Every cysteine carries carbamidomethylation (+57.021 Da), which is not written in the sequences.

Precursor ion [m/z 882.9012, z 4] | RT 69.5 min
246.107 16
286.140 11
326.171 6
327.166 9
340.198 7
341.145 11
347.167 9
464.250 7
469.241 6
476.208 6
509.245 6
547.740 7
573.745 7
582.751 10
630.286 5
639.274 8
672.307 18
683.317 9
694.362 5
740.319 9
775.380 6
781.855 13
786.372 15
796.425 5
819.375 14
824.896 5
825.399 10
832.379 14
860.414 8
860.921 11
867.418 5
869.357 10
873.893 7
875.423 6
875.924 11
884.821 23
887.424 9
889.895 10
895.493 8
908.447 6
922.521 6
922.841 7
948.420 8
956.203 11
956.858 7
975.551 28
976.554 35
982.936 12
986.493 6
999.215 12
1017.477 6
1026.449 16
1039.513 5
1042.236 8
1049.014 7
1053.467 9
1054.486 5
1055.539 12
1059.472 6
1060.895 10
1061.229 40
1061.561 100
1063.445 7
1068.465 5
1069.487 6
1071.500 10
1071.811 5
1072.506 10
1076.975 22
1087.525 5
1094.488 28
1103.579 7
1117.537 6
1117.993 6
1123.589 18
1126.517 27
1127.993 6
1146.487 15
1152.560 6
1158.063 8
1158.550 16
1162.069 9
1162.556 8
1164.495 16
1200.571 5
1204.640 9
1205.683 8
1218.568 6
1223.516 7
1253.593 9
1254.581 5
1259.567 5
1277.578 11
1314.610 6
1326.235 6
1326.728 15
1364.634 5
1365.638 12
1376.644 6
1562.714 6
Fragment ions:
347.167,y3
476.208,y4
639.274,y5
740.319,y6
869.357,y7
547.740,y9++
1223.516,y10
1562.714,y13
781.855,y13++
832.379,y14++
889.895,y15++
982.936,y16++
1026.449,y17++
1076.975,y18++
1126.517,y19++
509.245,b6
672.307,b7
819.375,b8
948.420,b9
1063.445,b10
1164.495,b11
582.751,b11++
1277.578,b12
1376.644,b13
1068.465,y18-NH3++
1117.993,y19-NH3++
1146.487,b11-H2O
573.745,b11-H2O++
1259.567,b12-H2O
630.286,b12-H2O++
340.198,int(PNK)
469.241,int(PNKE)
Sequence: GHGGSLYFEDTIVTSWDTPNKEPQETYEN[+0.9840]GR
Match probability: 0.95
Competing matches: none in contention
Chemical formula: C154H222N40O56
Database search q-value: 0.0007
Measured neutral mass: 3527.576 Da
Order not fixed by the main ion series: G1-L6, P19-K21, P23-Q24, N29-R31

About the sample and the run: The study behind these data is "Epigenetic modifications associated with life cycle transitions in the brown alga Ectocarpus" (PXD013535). In terms of species, the sample is from Ectocarpus siliculosus. Sample details: strain: Ec32; material: histones from isolated nuclei; extract: acid-extracted histones, SDS-PAGE gel band, protease digest. Digestion was done with trypsin. MS instrument: Q Exactive HF-X | fragmentation: HCD.